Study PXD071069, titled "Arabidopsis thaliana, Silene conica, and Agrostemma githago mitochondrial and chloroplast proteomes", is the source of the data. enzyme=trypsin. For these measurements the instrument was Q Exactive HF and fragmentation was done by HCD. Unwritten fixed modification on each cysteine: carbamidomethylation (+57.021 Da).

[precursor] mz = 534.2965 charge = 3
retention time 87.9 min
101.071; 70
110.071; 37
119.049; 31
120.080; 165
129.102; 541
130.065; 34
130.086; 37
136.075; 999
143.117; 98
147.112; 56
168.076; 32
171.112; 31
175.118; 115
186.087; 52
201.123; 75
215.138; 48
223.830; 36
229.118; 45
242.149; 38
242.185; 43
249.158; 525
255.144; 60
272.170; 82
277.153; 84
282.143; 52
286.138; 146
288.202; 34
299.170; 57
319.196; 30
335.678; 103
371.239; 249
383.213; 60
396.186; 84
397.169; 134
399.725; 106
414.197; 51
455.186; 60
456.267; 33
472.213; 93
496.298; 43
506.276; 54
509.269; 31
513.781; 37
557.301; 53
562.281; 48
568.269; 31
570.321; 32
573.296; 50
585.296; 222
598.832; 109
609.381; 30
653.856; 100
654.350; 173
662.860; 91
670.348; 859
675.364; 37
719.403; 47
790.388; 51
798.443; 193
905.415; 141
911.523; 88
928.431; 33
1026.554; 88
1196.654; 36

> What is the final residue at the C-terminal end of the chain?
That is arginine (R).

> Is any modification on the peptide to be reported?
The answer is no.

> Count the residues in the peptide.
The peptide has 14 residues.

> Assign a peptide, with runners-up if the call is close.
YLQGLDIKPSDVPR [firm]

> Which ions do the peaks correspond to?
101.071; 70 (immonium Q)
110.071; 37 (none)
119.049; 31 (none)
120.080; 165 (none)
129.102; 541 (none)
130.065; 34 (none)
130.086; 37 (none)
136.075; 999 (immonium Y)
143.117; 98 (internal GL-CO)
147.112; 56 (none)
168.076; 32 (none)
171.112; 31 (internal GL)
175.118; 115 (y1)
186.087; 52 (internal QG)
201.123; 75 (internal LD-CO)
215.138; 48 (none)
223.830; 36 (none)
229.118; 45 (internal LD)
242.149; 38 (internal LQ)
242.185; 43 (internal IK)
249.158; 525 (a2)
255.144; 60 (y2-NH3)
272.170; 82 (y2)
277.153; 84 (b2)
282.143; 52 (none)
286.138; 146 (internal GLD)
288.202; 34 (none)
299.170; 57 (internal LQG)
319.196; 30 (none)
335.678; 103 (y6++)
371.239; 249 (y3)
383.213; 60 (none)
396.186; 84 (none)
397.169; 134 (none)
399.725; 106 (y7++)
414.197; 51 (internal QGLD)
455.186; 60 (none)
456.267; 33 (y8++)
472.213; 93 (none)
496.298; 43 (none)
506.276; 54 (b9-NH3++)
509.269; 31 (none)
513.781; 37 (y9++)
557.301; 53 (b5-H2O)
562.281; 48 (none)
568.269; 31 (none)
570.321; 32 (y10++)
573.296; 50 (y5)
585.296; 222 (none)
598.832; 109 (y11++)
609.381; 30 (none)
653.856; 100 (y12-H2O++)
654.350; 173 (y12-NH3++)
662.860; 91 (y12++)
670.348; 859 (y6)
675.364; 37 (none)
719.403; 47 (y13++)
790.388; 51 (none)
798.443; 193 (y7)
905.415; 141 (none)
911.523; 88 (y8)
928.431; 33 (none)
1026.554; 88 (y9)
1196.654; 36 (y11)

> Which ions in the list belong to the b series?
b2.

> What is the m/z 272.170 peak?
That peak, m/z 272.170, is y2: the last 2 residues (PR), charge 1+.